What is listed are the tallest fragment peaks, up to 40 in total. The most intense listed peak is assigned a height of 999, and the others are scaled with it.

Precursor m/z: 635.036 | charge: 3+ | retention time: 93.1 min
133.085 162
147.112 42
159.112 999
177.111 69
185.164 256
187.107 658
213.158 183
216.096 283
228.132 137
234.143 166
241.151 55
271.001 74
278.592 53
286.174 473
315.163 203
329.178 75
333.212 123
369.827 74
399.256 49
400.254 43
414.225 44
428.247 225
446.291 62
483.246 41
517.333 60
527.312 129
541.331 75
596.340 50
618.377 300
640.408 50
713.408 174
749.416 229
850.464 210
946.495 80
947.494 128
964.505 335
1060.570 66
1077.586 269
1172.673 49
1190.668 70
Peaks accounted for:
147.112,y1+ +K
234.143,y2+ +S
333.212,y3+ +V
446.291,y4+ +L
517.333,y5+ +A
618.377,y6+ +T
749.416,y7+ +M
850.464,y8+ +T
964.505,y9+ +N
1077.586,y10+ +L
1190.668,y11+ +I
187.107,b2+ +SV
286.174,b3+ +V
399.256,b4+ +I
713.408,b7+ +SQV
946.495,y9-H2O+
1060.570,y10-NH3+
1172.673,y11-H2O+
596.340,b6-H2O+
159.112,a2+
185.164,VI-CO internal
213.158,VI internal
216.096,SQ internal
228.132,QV internal
315.163,SQV internal
329.178,ISQ internal
428.247,VISQ internal
Best candidate: SVVISQVILNTMTALVSK 99%
Mods: none
Intensity explained: 85%
Backbone bonds with an ion: 14 of 17
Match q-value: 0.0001
Protein match: U3 small nucleolar RNA-associated protein 10 (UTP10, P42945)
Location: 1302-1319
Observed mass: 1902.086 Da
Residues whose order the peaks leave open: S1-V2, S5-V7

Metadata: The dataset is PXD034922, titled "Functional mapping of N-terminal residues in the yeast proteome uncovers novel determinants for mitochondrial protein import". The sample analysed here came from Saccharomyces cerevisiae. Recorded for this sample: strain: BY4741; material: cells; genotype: NAT3-protein A tagged; treatment: bait Nat3p (NatB); extract: IgG affinity purification of translating ribosomes (sel-TRAP). Digestion was done with trypsin. Fragment spectra were generated by HCD and measured on Q Exactive.